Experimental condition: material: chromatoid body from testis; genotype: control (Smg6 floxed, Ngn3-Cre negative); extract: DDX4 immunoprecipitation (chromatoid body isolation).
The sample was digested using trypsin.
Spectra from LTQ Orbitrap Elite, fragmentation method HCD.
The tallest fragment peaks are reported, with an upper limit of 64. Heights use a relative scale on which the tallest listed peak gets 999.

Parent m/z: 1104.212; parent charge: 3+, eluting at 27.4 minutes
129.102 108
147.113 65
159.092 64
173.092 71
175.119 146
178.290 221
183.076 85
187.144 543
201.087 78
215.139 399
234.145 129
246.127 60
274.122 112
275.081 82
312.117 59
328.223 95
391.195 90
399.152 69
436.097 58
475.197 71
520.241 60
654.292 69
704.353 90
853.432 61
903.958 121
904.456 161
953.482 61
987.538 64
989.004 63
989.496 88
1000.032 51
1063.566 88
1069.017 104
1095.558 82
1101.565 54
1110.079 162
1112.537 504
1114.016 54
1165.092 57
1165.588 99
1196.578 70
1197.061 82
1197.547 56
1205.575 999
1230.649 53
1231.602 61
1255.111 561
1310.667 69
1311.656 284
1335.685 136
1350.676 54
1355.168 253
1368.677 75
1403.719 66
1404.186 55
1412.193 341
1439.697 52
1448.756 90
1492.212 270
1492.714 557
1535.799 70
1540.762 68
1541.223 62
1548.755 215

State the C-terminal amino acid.
That is arginine (R).

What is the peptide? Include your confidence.
TILC[Carbamidomethyl]NSLVWSC[Carbamidomethyl]AVTGRPGLTYQEALESER
Match probability: 99%

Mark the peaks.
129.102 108 ?
147.113 65 ?
159.092 64 W immonium
173.092 71 int EA-CO
175.119 146 y1
178.290 221 ?
183.076 85 int EA-H2O
187.144 543 a2
201.087 78 int EA
215.139 399 b2
234.145 129 ?
246.127 60 int LC[Carbamidomethyl]-CO
274.122 112 int LC[Carbamidomethyl]
275.081 82 int C[Carbamidomethyl]N
312.117 59 ?
328.223 95 b3
391.195 90 y3
399.152 69 ?
436.097 58 ?
475.197 71 int LC[Carbamidomethyl]NS
520.241 60 y4
654.292 69 ?
704.353 90 y6
853.432 61 y15++
903.958 121 y16++
904.456 161 y16++ M+1
953.482 61 y17++
987.538 64 ?
989.004 63 y18++
989.496 88 ?
1000.032 51 ?
1063.566 88 ?
1069.017 104 y19++
1095.558 82 ?
1101.565 54 ?
1110.079 162 ?
1112.537 504 y20++
1114.016 54 ?
1165.092 57 ?
1165.588 99 ?
1196.578 70 y21-H2O++
1197.061 82 y21-NH3++
1197.547 56 ?
1205.575 999 y21++
1230.649 53 ?
1231.602 61 ?
1255.111 561 y22++
1310.667 69 ?
1311.656 284 y23++
1335.685 136 ?
1350.676 54 ?
1355.168 253 y24++
1368.677 75 ?
1403.719 66 ?
1404.186 55 ?
1412.193 341 y25++
1439.697 52 ?
1448.756 90 ?
1492.212 270 y26++
1492.714 557 y13
1535.799 70 ?
1540.762 68 ?
1541.223 62 ?
1548.755 215 y27++